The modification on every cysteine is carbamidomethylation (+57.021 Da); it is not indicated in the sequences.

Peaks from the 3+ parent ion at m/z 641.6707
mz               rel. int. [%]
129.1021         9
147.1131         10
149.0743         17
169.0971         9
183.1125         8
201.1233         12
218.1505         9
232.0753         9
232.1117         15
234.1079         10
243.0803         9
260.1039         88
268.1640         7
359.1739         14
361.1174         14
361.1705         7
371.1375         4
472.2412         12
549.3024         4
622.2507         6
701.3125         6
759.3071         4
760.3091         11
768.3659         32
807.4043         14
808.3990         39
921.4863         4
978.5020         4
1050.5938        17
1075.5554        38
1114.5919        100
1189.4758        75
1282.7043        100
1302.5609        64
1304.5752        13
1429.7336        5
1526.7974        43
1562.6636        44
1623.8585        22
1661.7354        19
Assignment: EVAPPPKEPPIGGTTNYR (90%)
Molecular formula: C86H135N23O27 | Error: +0.3 ppm | Cleavages seen: 6 of 17 | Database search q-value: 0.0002 | Protein: Uncharacterized protein LOC113508942 isoform X1 (LOC113508942, A0A7E5X5Q3) | Species: Trichoplusia ni | Measured neutral mass: 1921.990 Da
Fragment ions: y7 at 768.3659; y9 at 978.5020; y10 at 1075.5554; y13 at 1429.7336; y14 at 1526.7974; y15 at 1623.8585; a2 at 201.1233

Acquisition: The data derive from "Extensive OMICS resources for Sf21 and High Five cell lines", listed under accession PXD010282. Organisms in this study: Spodoptera frugiperda and Trichoplusia ni. Conditions of this sample: strain: High Five; material: cells; extract: tryptic peptides, high pH reversed-phase prefractionated; method: MaxQuant Andromeda peak list, HCD FTMS. The enzyme used for digestion was trypsin. Where isotope peaks gave a fragment's charge, it was converted to its singly charged m/z.